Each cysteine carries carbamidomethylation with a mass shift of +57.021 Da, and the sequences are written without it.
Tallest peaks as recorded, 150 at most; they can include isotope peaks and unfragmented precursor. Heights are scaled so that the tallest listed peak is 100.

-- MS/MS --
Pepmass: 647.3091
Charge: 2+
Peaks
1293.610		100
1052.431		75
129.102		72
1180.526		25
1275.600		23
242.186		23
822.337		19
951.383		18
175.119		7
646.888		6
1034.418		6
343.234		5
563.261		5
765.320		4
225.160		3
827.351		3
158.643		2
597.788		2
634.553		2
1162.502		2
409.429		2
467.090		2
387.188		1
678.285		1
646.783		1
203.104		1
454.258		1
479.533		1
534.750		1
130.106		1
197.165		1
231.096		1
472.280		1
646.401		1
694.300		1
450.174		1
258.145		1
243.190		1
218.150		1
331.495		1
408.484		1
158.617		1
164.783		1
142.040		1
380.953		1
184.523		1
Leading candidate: LKTEGSDLCDR (confidence 99%)
Modifications: only the fixed ones
Chemical formula: C51H88N16O21S
Mass error: +0.4 ppm
Matched intensity: 69%
Backbone bonds with an ion: 9 of 10
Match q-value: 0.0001
Protein match: Dolichyl-diphosphooligosaccharide--protein glycosyltransferase subunit 1 (RPN1, P04843)
Protein's organism: Homo sapiens
Precursor neutral mass: 1292.604 Da
Stretches of unproven order: C9-D10
Matched peaks: y1 (175.119) | int(TE-CO) (203.104) | b2-NH3 (225.160) | int(TE) (231.096) | b2 (242.186) | b2 iso1 (243.190) | b3 (343.234) | y3 (450.174) | b4 (472.280) | y4 (563.261) | y5 (678.285) | y6 (765.320) | y7 (822.337) | y8 (951.383) | y9-H2O (1034.418) | y9 (1052.431) | y10 (1180.526) | prec (1293.610)

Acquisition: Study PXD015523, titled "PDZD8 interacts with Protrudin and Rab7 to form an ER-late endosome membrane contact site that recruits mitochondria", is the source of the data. The sample derives from Homo sapiens. Sample details: strain: HCT116; material: cells; treatment: DSP crosslinking; extract: immunoprecipitation, on-bead tryptic digest. Proteins were proteolysed with trypsin. These spectra were measured on Q Exactive Plus. The peak lists were processed by MaxQuant, which moves fragments of known charge to their 1+ m/z.